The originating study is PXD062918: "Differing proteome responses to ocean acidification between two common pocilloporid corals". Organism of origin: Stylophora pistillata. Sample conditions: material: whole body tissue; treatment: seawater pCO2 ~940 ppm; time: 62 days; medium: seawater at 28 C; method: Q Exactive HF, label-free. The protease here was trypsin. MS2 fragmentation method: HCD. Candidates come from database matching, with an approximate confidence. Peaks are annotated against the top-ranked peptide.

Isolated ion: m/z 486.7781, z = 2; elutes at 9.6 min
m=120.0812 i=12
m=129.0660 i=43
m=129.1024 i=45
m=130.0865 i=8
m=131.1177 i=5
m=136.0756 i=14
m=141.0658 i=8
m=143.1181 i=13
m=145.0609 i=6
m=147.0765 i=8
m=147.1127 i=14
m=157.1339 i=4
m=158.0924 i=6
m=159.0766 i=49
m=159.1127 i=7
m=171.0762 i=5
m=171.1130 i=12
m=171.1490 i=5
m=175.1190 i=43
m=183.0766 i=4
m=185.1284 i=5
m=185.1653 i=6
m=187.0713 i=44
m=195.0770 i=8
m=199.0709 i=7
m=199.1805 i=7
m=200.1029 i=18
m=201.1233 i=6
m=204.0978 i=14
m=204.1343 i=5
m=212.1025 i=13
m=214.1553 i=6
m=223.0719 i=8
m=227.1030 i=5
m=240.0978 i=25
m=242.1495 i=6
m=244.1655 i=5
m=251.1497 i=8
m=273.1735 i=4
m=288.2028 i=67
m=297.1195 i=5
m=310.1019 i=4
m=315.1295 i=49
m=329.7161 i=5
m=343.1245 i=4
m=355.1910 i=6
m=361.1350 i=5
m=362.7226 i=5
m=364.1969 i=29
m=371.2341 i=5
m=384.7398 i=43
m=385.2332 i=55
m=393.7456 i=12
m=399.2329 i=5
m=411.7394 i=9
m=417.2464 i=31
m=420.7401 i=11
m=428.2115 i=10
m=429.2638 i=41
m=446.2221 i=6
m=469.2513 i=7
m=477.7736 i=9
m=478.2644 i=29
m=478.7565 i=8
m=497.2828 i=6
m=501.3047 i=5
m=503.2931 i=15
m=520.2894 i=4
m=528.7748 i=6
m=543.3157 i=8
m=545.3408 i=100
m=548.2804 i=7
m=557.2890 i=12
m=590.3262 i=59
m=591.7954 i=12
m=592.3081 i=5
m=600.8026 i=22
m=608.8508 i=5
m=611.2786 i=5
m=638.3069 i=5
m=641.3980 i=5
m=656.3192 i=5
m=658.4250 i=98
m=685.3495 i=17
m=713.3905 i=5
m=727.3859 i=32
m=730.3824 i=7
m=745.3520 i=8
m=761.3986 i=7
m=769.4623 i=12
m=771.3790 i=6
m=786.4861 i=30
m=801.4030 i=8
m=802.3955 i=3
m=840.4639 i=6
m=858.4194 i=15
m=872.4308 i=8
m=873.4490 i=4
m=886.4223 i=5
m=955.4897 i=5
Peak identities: [(175.1190, "y1"), (288.2028, "y2"), (417.2464, "y3"), (545.3408, "y4"), (273.1735, "y4²⁺"), (658.4250, "y5"), (329.7161, "y5²⁺"), (786.4861, "y6"), (393.7456, "y6²⁺"), (429.2638, "y7²⁺"), (187.0713, "b2"), (315.1295, "b3"), (428.2115, "b4"), (685.3495, "b6"), (158.0924, "y1-NH3"), (399.2329, "y3-H2O"), (641.3980, "y5-NH3"), (769.4623, "y6-NH3"), (384.7398, "y6-H2O²⁺"), (385.2332, "y6-NH3²⁺"), (297.1195, "b3-H2O"), (159.0766, "a2"), (477.7736, "p-H2O²⁺"), (478.2644, "p-NH3²⁺"), (200.1029, "internal-AQ"), (214.1553, "internal-QL-CO"), (242.1495, "internal-QL")]
Potential peptides:
1. DAQLKELR - tentative, 50%
2. DAQIKELR - tentative, 50%
Neutral mass: 971.542 Da